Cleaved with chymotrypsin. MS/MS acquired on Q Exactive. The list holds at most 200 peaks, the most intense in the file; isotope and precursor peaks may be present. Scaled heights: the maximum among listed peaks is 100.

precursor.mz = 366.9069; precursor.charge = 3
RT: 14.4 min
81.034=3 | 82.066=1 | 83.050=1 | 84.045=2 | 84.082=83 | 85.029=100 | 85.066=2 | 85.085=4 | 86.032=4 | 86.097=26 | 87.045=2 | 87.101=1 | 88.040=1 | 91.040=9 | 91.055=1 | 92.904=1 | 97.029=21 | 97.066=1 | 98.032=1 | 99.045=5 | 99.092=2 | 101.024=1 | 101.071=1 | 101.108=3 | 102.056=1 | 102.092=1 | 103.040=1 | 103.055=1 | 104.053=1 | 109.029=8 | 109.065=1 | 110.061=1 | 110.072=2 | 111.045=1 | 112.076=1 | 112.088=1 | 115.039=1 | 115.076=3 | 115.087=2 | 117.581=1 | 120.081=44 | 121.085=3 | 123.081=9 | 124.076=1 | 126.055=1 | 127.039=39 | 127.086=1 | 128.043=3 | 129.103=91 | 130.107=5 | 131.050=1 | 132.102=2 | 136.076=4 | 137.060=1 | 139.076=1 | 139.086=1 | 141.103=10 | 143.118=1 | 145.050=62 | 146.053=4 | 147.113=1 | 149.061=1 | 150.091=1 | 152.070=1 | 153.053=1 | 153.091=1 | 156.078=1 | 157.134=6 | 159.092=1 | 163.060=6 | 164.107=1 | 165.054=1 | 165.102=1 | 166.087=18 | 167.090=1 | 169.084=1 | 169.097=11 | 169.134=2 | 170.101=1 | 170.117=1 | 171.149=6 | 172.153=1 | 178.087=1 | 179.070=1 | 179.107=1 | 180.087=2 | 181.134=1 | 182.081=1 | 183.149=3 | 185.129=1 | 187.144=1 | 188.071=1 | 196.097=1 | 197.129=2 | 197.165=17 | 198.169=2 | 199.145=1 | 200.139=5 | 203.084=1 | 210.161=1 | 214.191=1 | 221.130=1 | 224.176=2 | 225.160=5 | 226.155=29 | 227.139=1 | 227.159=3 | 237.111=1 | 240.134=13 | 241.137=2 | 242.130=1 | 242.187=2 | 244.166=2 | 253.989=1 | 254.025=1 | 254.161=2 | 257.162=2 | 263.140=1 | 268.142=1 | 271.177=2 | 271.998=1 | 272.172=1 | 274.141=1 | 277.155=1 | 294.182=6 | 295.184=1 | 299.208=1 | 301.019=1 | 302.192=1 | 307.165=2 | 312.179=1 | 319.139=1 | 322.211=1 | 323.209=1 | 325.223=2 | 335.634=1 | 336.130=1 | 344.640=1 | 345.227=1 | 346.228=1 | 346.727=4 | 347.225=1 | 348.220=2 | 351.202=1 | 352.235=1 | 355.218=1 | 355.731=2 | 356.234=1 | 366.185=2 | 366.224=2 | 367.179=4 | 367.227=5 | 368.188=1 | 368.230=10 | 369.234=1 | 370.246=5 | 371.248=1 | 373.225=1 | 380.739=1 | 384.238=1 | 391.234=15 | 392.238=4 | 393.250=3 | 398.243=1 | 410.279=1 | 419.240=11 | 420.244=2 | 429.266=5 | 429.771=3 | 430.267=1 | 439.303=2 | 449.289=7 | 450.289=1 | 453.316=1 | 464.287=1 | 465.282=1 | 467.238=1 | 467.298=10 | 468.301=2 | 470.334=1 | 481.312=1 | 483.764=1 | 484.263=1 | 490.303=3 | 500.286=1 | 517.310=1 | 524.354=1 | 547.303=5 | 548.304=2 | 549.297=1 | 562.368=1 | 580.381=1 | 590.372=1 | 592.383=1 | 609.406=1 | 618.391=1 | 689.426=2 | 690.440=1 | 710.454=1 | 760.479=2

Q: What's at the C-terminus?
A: Phenylalanine [F].

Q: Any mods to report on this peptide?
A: Nope.

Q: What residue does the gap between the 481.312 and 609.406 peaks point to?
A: Gap: 128.094 | Match: lysine (K) | Residue mass: 128.095

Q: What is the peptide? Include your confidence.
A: KIPAAKVPKF
How sure: very strong, 99%
Runners-up: none in contention

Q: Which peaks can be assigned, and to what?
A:
m/z 84.082: imm K-NH3
m/z 85.085: imm K-NH3 13C
m/z 86.097: imm L/I
m/z 87.101: imm L/I 13C
m/z 101.108: a1
m/z 120.081: imm F
m/z 121.085: imm F 13C
m/z 166.087: y1
m/z 167.090: y1 13C
m/z 197.129: b4-NH3 2+
m/z 214.191: a2
m/z 224.176: b2-H2O
m/z 225.160: b2-NH3
m/z 242.187: b2
m/z 254.161: y7 3+
m/z 277.155: y2-NH3
m/z 294.182: y2
m/z 295.184: y2 13C
m/z 322.211: b3-NH3
m/z 373.225: y3-H2O
m/z 380.739: y7 2+
m/z 391.234: y3
m/z 392.238: y3 13C
m/z 393.250: b4-NH3
m/z 410.279: b4
m/z 429.266: y8 2+
m/z 429.771: y8 2+ 13C
m/z 453.316: a5
m/z 464.287: b5-NH3
m/z 481.312: b5
m/z 490.303: y4
m/z 592.383: b6-NH3
m/z 609.406: b6
m/z 760.479: y7